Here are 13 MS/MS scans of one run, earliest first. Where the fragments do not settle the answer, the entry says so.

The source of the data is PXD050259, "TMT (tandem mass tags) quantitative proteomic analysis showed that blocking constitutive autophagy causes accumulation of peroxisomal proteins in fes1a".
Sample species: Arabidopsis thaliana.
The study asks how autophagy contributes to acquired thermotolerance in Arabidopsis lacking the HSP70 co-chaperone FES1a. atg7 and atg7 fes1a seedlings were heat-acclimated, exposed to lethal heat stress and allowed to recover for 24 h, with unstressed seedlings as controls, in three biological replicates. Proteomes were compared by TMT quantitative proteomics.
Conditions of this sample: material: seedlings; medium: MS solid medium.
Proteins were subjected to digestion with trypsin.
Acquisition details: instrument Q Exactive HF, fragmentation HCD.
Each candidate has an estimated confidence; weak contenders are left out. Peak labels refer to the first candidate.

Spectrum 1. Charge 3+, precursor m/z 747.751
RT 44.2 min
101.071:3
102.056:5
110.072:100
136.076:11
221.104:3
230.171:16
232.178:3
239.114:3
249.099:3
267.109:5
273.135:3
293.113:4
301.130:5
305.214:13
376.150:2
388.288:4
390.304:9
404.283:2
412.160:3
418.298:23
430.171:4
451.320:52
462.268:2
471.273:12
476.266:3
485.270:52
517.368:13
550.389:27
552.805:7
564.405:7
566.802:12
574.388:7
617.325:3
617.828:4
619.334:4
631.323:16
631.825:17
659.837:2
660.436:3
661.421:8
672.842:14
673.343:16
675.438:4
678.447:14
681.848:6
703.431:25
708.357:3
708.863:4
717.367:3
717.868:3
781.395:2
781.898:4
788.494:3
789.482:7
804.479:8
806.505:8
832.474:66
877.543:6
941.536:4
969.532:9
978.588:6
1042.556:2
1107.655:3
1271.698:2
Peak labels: Q immonium = 101.071, E immonium = 102.056, H immonium = 110.072, Y immonium = 136.076, int. EH-28 = 239.114, int. EH-18 = 249.099, int. EH = 267.109, int. HY-28 = 273.135, int. YE = 293.113, int. HY = 301.130, intact tag = 305.214, a1 = 390.304, int. EHY-18 = 412.160, b1 = 418.298, int. EHY = 430.171, y1 = 451.320, b6-18(2+) = 476.266, b6(2+) = 485.270, b2 = 517.368, y2 = 550.389, b7(2+) = 566.802, b3 = 574.388, b8(2+) = 631.323, b8(2+) isotope = 631.825, y3-18 = 660.436, y3-17 = 661.421, b9-18(2+) = 672.842, b9-18(2+) isotope = 673.343, a4 = 675.438, y3 = 678.447, b9(2+) = 681.848, b4 = 703.431, b10-18(2+) = 708.357, b10-18(2+) isotope = 708.863, b10(2+) = 717.367, b10(2+) isotope = 717.868, b11(2+) = 781.395, b11(2+) isotope = 781.898, y4-18 = 788.494, y4-17 = 789.482, a5 = 804.479, y4 = 806.505, b5 = 832.474, y5 = 877.543, a6 = 941.536, b6 = 969.532, y6 = 978.588
Rank 1: (tmtpro)-IVGEEHYETAQQVK(tmtpro) with an M+2 precursor [99%]

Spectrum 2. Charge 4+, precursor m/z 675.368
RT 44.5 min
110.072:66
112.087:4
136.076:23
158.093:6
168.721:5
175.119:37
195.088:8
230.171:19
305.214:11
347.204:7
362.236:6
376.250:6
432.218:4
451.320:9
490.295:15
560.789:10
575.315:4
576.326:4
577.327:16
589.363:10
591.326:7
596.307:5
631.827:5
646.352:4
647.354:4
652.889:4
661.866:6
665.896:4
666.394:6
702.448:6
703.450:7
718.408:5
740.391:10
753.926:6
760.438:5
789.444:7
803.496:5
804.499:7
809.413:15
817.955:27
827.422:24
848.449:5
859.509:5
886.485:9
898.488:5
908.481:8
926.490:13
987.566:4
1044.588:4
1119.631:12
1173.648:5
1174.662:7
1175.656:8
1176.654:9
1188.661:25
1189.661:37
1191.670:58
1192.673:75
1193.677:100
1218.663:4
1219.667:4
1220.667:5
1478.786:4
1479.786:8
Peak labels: H immonium = 110.072, R-17 immonium = 112.087, Y immonium = 136.076, y1-17 = 158.093, y1 = 175.119, int. HG = 195.088, intact tag = 305.214, y3 = 347.204, b1 = 376.250, b2 = 490.295, b8(2+) = 560.789, y5 = 575.315, b3 = 577.327, y14(3+) = 591.326, b9(2+) = 596.307, b10(2+) = 631.827, y9(2+) = 661.866, y10(2+) = 718.408, b4 = 740.391, y11(2+) = 753.926, y12(2+) = 789.444, b5-18 = 809.413, y13(2+) = 817.955, b5 = 827.422, y14(2+) = 886.485, b6-18 = 908.481, b6 = 926.490, y7-17 = 1119.631
Rank 1: (tmtpro)-ANSYSVHGAALGEK(tmtpro)EVEATR with an M+1 precursor [98%]

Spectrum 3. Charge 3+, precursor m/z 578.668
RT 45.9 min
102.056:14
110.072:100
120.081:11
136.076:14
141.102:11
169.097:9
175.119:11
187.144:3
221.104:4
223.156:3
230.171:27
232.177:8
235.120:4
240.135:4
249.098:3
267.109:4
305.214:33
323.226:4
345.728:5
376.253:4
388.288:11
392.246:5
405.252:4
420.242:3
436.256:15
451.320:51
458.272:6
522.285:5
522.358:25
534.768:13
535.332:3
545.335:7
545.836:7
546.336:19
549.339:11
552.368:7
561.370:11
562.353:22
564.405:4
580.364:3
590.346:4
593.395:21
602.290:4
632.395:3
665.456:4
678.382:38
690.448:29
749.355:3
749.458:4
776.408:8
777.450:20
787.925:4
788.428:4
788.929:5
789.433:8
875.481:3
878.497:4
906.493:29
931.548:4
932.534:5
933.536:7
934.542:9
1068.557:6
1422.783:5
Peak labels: E immonium = 102.056, H immonium = 110.072, int. PA-28 = 141.102, int. PA = 169.097, int. HP = 235.120, int. PAA = 240.135, int. EH-18 = 249.098, int. EH = 267.109, intact tag = 305.214, y4(2+) = 345.728, b1 = 436.256, y1 = 451.320, b6(2+) = 522.285, y2 = 522.358, b2 = 549.339, y3 = 593.395, b3 = 678.382, y4 = 690.448, a4 = 749.458, b4 = 777.450, a5 = 878.497, b5 = 906.493
Rank 1: (tmtpro)-MLEVEHPAAK(tmtpro) with an M+1 precursor [99%]

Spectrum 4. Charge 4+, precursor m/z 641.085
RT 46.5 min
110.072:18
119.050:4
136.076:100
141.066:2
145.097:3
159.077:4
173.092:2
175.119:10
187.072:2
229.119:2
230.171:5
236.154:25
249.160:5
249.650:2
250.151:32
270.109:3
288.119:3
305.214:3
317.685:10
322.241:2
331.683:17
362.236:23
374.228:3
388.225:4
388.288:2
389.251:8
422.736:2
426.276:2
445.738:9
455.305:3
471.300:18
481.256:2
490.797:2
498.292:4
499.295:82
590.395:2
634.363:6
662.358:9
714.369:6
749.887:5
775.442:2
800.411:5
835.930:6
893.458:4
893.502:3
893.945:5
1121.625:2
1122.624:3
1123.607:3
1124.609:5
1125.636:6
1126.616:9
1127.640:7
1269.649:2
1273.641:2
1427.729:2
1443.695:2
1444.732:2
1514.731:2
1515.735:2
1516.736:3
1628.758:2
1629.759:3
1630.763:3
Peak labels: H immonium = 110.072, Y immonium = 136.076, int. GT-18 = 141.066, int. AT-28 = 145.097, int. GT = 159.077, int. AT = 173.092, y1 = 175.119, int. N(deam)A = 187.072, int. LN(deam) = 229.119, b2(2+) = 250.151, int. N(deam)AT-18 = 270.109, int. N(deam)AT = 288.119, intact tag = 305.214, b3(2+) = 331.683, b1 = 362.236, b4(2+) = 388.225, y4(2+) = 426.276, b5(2+) = 445.738, a2 = 471.300, b6(2+) = 481.256, y5(2+) = 490.797, b2 = 499.295, y2-17 = 590.395, a3 = 634.363, b3 = 662.358, y9(2+) = 714.369, y10(2+) = 749.887, b4 = 775.442, y11(2+) = 800.411, y12(2+) = 835.930, b10-18 = 1273.641, y9 = 1427.729
Rank 1: (tmtpro)-GHYLN(deam)ATAGTC(cam)EEMIK(tmtpro)R with an M+1 precursor [90%]

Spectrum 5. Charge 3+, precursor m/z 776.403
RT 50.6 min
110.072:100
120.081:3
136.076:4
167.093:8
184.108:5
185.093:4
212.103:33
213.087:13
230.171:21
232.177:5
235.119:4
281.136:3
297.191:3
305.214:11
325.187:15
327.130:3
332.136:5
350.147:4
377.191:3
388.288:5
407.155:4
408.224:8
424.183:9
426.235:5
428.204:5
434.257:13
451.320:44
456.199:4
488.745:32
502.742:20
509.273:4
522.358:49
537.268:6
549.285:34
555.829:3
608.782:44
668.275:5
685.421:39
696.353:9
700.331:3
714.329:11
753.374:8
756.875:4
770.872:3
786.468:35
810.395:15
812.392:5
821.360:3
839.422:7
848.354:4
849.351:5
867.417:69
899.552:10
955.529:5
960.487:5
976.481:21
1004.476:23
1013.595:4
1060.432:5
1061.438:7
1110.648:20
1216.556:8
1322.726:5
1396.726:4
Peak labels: H immonium = 110.072, F immonium = 120.081, Y immonium = 136.076, int. PN-28 = 184.108, int. PD-28 = 185.093, int. PN = 212.103, int. PD = 213.087, int. HP = 235.119, intact tag = 305.214, int. PNL = 325.187, int. DPN = 327.130, int. HPD = 350.147, int. PDPN = 424.183, int. PNLT = 426.235, b1 = 434.257, y1 = 451.320, b7(2+) = 502.742, y2 = 522.358, int. PDPNL = 537.268, b2 = 549.285, y7(2+) = 555.829, b9(2+) = 608.782, y3 = 685.421, b3 = 696.353, b11(2+) = 714.329, b4 = 753.374, b12(2+) = 770.872, y4 = 786.468, b5 = 810.395, b13-18(2+) = 812.392, a6 = 839.422, b6 = 867.417, y5 = 899.552, a7 = 976.481, b7 = 1004.476, y6 = 1013.595, y7 = 1110.648, b9 = 1216.556, y9 = 1322.726
Rank 1: (tmtpro)-EDFGGGHPDPNLTYAK(tmtpro) with an M+1 precursor [99%]

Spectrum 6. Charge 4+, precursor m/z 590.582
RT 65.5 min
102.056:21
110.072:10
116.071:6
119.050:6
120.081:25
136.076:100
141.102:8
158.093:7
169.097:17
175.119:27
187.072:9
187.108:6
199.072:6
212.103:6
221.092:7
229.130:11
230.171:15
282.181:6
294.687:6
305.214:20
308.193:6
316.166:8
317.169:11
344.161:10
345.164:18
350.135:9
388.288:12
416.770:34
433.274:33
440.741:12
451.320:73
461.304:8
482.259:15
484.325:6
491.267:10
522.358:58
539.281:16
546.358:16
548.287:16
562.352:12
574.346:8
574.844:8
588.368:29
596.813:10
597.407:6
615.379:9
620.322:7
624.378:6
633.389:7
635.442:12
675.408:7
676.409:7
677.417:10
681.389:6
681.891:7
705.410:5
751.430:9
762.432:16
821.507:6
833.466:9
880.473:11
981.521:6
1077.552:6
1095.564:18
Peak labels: E immonium = 102.056, Y immonium = 136.076, y1-17 = 158.093, y1 = 175.119, intact tag = 305.214, int. AYD = 350.135, y4(2+) = 416.770, b1 = 433.274, b2 = 546.358, y7(2+) = 574.346, y7(2+) isotope = 574.844, b3-18 = 615.379, b3 = 633.389, y9(2+) = 681.389, y9(2+) isotope = 681.891, b4 = 762.432, b5 = 833.466
Rank 1: (tmtpro)-QISEAYDVLSDPQK(tmtpro)R with an M+2 precursor [99%]

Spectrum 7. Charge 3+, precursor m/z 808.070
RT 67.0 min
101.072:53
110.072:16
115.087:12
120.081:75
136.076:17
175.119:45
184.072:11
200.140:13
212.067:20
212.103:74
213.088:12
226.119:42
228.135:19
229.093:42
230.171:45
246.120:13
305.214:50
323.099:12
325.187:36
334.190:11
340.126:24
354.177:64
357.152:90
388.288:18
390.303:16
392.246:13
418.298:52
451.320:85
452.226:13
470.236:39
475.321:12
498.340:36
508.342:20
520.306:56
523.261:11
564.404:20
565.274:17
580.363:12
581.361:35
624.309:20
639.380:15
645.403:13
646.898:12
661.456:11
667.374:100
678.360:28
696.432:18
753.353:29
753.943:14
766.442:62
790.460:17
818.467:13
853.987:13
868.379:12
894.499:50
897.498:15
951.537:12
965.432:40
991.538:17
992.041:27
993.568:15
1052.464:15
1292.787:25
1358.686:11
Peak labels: Q immonium = 101.072, F immonium = 120.081, Y immonium = 136.076, y1 = 175.119, intact tag = 305.214, b1 = 392.246, y3 = 452.226, b2 = 520.306, y4 = 523.261, y5 = 624.309, a3 = 639.380, b3 = 667.374, y6 = 753.353, b4 = 766.442, y7 = 868.379, b5 = 894.499, y8 = 965.432, b6 = 993.568, y9 = 1052.464
Rank 1: (tmtpro)-SQFVQVFNNSPDETAYNR with an M+2 precursor [95%]

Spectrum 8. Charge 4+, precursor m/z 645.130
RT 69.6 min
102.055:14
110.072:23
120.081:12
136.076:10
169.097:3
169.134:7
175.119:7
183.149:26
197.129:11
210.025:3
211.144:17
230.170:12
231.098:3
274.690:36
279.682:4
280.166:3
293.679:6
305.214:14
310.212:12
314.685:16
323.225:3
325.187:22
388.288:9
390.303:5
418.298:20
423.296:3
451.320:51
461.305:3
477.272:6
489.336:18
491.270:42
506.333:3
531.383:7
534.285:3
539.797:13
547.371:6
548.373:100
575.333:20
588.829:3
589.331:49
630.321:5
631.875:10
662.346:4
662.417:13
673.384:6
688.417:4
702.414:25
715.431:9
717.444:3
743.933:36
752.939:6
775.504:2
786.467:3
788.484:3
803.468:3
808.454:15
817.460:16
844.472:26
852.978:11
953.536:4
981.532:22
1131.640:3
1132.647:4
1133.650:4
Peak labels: E immonium = 102.055, H immonium = 110.072, int. AP = 169.097, int. PV-28 = 169.134, int. PL-28 = 183.149, int. PV = 197.129, int. PL = 211.144, int. TE = 231.098, y2(2+) = 274.690, intact tag = 305.214, int. PVL = 310.212, int. PLN = 325.187, a1 = 390.303, b1 = 418.298, int. PVLL = 423.296, y1 = 451.320, b2 = 489.336, b6(2+) = 491.270, b7(2+) = 539.797, y2 = 548.373, b8(2+) = 589.331, y3 = 662.417, b10(2+) = 702.414, b4 = 715.431, b11-18(2+) = 743.933, b11(2+) = 752.939, y4 = 775.504, b12-18(2+) = 808.454, b12(2+) = 817.460, b5 = 844.472, b13(2+) = 852.978, a6 = 953.536, b6 = 981.532
Rank 1: (tmtpro)-IAPEEHPVLLTEAPLNPK(tmtpro) with an M+1 precursor [99%]

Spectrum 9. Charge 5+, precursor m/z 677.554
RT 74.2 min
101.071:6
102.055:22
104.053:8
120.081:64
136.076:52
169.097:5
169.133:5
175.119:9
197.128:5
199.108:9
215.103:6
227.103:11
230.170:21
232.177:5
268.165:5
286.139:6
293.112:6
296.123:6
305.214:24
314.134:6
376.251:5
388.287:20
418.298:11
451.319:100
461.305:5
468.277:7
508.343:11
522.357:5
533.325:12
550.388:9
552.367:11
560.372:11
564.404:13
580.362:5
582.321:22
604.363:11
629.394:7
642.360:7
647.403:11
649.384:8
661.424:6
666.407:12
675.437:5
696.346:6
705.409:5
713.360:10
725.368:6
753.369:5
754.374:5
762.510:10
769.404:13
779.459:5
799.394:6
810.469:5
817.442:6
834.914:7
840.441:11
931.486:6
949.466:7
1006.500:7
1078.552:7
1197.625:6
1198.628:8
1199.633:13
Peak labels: Q immonium = 101.071, E immonium = 102.055, F immonium = 120.081, Y immonium = 136.076, intact tag = 305.214, b1 = 418.298, y1 = 451.319, b2 = 533.325, y2 = 564.404, b3 = 604.363, y4 = 762.510, b11(2+) = 799.394
Rank 1: (tmtpro)-IDASEETN(deam)REFATQYEVQGFPTIK(tmtpro) with an M+1 precursor [65%] or (tmtpro)-IDASEETNREFATQYEVQGFPTIK(tmtpro) with an M+2 precursor [15%]
Deamidation and a 13C precursor both add about 1 Da.

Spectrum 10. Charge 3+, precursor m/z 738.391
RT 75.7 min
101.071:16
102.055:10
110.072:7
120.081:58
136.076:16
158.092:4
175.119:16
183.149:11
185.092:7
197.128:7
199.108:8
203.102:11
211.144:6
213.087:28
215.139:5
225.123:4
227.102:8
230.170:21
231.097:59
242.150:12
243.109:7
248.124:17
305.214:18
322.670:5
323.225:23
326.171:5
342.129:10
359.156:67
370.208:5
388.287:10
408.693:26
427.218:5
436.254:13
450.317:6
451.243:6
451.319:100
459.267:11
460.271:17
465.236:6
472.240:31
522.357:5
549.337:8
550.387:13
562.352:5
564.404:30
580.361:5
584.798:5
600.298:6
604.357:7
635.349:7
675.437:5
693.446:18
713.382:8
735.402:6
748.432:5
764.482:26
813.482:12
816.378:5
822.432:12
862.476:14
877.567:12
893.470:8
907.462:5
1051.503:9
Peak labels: Q immonium = 101.071, E immonium = 102.055, F immonium = 120.081, y1-17 = 158.092, y1 = 175.119, intact tag = 305.214, b1 = 436.254, b2 = 549.337, y7 = 813.482, b5 = 822.432, b6 = 893.470
Rank 1: (tmtpro)-MIGTDAFQETPIVEVTR with an M+2 precursor [55%] or (tmtpro)-MIGTDAFQ(deam)ETPIVEVTR with an M+1 precursor [10%]
Deamidation and a 13C precursor both add about 1 Da.

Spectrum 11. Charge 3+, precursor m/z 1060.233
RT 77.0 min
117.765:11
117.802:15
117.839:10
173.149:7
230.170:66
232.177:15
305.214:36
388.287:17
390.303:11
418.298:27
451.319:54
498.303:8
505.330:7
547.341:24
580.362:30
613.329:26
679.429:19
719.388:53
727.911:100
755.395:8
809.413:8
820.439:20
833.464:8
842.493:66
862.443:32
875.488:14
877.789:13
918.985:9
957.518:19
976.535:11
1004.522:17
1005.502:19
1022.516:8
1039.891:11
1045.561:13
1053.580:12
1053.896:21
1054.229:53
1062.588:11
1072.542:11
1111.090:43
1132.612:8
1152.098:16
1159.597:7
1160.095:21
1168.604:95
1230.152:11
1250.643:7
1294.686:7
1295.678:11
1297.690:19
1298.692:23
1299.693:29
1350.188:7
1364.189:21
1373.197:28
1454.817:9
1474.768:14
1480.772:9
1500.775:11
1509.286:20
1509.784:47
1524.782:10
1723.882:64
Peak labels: intact tag = 305.214, a1 = 390.303, b1 = 418.298, y1 = 451.319, int. DLLR = 498.303, b2 = 547.341, y2 = 580.362, y3 = 679.429, b4 = 719.388, y9(2+) = 727.911, b11(2+) = 755.395, y4 = 842.493, b13(2+) = 862.443, b5 = 875.488, y20(3+) = 877.789, b14(2+) = 918.985, y5 = 957.518, a6 = 976.535, b6 = 1004.522, b16(2+) = 1053.580, precursor-18(3+) = 1053.896, precursor-17(3+) = 1054.229, y6 = 1072.542, b17(2+) = 1111.090, y17(2+) = 1152.098, b18-18(2+) = 1159.597, b18-17(2+) = 1160.095, b18(2+) = 1168.604, y18(2+) = 1230.152, b21(2+) = 1364.189, y9 = 1454.817, b11 = 1509.784, b13 = 1723.882
Rank 1: (tmtpro)-LEGDRESTLGFVDLLRDDYVEK(tmtpro) with an M+1 precursor [99%]

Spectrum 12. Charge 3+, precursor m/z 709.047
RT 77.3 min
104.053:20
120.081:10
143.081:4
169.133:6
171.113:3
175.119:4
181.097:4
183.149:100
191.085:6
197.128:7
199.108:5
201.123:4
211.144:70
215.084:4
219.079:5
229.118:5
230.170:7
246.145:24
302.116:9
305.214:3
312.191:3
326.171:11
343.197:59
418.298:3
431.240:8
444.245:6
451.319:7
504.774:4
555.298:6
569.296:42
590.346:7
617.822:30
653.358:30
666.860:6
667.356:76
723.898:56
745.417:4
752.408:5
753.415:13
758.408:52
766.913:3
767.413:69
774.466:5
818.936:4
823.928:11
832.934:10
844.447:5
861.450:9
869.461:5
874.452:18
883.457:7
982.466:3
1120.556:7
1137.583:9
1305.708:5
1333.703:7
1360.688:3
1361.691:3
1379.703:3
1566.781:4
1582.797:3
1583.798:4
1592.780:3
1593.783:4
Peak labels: M immonium = 104.053, F immonium = 120.081, int. PV-28 = 169.133, int. TP-28 = 171.113, int. TP-18 = 181.097, int. PL-28 = 183.149, int. PV = 197.128, int. TP = 199.108, int. LS = 201.123, int. PL = 211.144, y2-17 = 229.118, y2 = 246.145, intact tag = 305.214, int. TPL = 312.191, y3-17 = 326.171, y3 = 343.197, b5(2+) = 431.240, y4 = 444.245, b6(2+) = 504.774, b7(2+) = 569.296, b3 = 590.346, b8(2+) = 617.822, b9(2+) = 667.356, b10(2+) = 723.898, b11-18(2+) = 758.408, b11(2+) = 767.413, b5-17 = 844.447, b7-17 = 1120.556, b7 = 1137.583, a9 = 1305.708, b9 = 1333.703
Rank 1: (tmtpro)-GIDRDFEPVLSM(ox)TPLN with an M+1 precursor [90%]

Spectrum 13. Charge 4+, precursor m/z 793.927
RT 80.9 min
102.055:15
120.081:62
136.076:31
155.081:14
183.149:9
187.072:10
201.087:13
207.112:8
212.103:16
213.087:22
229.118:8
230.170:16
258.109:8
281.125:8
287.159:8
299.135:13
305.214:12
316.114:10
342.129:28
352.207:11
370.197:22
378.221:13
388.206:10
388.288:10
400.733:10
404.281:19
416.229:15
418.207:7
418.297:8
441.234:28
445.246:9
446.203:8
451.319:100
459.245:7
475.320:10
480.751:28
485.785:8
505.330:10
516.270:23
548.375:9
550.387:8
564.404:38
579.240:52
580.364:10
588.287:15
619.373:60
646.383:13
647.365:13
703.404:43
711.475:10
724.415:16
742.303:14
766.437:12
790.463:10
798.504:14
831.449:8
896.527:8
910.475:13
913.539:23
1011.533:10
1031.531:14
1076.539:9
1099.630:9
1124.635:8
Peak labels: E immonium = 102.055, Y immonium = 136.076, intact tag = 305.214, int. DEA = 316.114, int. PDE = 342.129, y1 = 451.319, b2 = 505.330, y2 = 580.364, b3 = 619.373, y4 = 724.415, b5 = 831.449, y6 = 910.475, y7 = 1011.533, b7 = 1031.531
Rank 1: (tmtpro)-SINPDEAVAYGAAVQAAILTGEGSEK(tmtpro) with an M+3 precursor [70%] or (tmtpro)-SINPDEAVAYGAAVQ(deam)AAILTGEGSEK(tmtpro) with an M+2 precursor [20%]
Deamidation and a 13C precursor both add about 1 Da.